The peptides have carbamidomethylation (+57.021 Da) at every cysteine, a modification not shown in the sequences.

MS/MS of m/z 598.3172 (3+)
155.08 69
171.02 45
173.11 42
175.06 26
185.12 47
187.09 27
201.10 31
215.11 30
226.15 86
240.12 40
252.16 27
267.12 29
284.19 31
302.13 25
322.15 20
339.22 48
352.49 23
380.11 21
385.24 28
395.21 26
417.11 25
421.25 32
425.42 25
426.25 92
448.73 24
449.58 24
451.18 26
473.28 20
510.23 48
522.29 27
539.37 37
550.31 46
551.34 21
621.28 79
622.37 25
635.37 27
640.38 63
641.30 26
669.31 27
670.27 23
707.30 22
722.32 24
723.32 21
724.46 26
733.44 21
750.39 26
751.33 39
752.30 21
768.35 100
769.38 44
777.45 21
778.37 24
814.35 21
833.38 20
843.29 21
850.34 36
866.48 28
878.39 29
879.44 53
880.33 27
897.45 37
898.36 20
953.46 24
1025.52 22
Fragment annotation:
155.08  y1
171.02  b2
226.15  y2
284.19  b3
339.22  y3
421.25  b4
426.25  y4
448.73  y8 2+
522.29  y5-NH3 or a5
539.37  y5
550.31  b5
551.34  b5 isotope
621.28  b6
640.38  y6
641.30  y6 isotope
750.39  y7-H2O or b7-H2O
768.35  b7 or y7
897.45  b8
898.36  b8 isotope
1025.52  y9 or b9
Interpretation: VAIHEAM(ox)EQQTISIAK(+8) [secure]
Mods: oxidation on M7 and a heavy SILAC label on K16
Formula: C70[13C]6H129N19[15N]2O26S
Calculated mass: 1791.9280 Da
Precursor mass error: +1.0 ppm
Explained intensity: 43%
Backbone bonds with an ion: 12 of 15
Protein: DNA replication licensing factor MCM5 (MCM5, P33992)

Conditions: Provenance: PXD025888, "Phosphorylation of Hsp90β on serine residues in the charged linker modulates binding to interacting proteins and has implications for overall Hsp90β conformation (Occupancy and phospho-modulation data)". In terms of species, the sample is from Homo sapiens. Measurements were performed with Orbitrap Fusion as the instrument. Fragment tolerance: 0.5 m/z.